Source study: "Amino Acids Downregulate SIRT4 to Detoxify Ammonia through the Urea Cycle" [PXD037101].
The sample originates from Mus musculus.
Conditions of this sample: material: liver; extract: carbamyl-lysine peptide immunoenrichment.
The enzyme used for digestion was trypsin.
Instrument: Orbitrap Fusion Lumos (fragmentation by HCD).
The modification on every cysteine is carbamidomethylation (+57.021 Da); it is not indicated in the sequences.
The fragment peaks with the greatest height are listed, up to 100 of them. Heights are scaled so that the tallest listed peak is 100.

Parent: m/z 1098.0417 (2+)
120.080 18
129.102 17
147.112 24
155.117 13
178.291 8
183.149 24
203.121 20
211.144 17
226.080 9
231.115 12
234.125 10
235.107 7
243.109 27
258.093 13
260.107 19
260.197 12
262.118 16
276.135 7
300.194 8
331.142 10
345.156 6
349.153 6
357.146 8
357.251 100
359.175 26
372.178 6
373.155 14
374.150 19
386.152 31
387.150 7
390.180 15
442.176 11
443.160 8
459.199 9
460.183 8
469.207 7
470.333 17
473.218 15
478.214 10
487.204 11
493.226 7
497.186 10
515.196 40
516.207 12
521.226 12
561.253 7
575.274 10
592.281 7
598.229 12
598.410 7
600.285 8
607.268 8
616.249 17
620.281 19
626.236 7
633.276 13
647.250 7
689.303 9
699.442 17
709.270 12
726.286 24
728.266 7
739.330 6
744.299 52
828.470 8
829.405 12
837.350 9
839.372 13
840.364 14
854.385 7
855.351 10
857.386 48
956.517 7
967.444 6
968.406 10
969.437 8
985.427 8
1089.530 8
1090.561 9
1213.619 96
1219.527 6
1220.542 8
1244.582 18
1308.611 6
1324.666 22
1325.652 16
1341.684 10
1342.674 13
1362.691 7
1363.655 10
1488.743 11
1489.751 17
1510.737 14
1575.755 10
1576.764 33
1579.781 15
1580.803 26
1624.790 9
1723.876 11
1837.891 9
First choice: VMQNFSFQPCQETQIPLK (prob. 0.90)
Modified residues: only the fixed ones; Formula: C97H151N25O29S2; Matched intensity: 39%; Backbone bonds with an ion: 13 of 17; Protein's organism: Mus musculus; Residues whose order the peaks leave open: V1-M2, P9-Q11, T13-Q14
Assigned peaks: 147.112 -> y1 | 260.197 -> y2 | 357.251 -> y3 | 470.333 -> y4 | 699.442 -> y6 | 828.470 -> y7 | 1213.619 -> y10 | 1341.684 -> y11 | 1488.743 -> y12 | 1575.755 -> y13 | 231.115 -> b2 | 359.175 -> b3 | 473.218 -> b4 | 620.281 -> b5 | 854.385 -> b7 | 129.102 -> y1-H2O | 1324.666 -> y11-NH3 | 689.303 -> b6-H2O | 837.350 -> b7-NH3 | 203.121 -> a2 | 1089.530 -> precursor-NH3^2+ | 374.150 -> internal MQN | 744.299 -> internal PCQETQ | 120.080 -> F immonium | 1489.751 -> y12 13C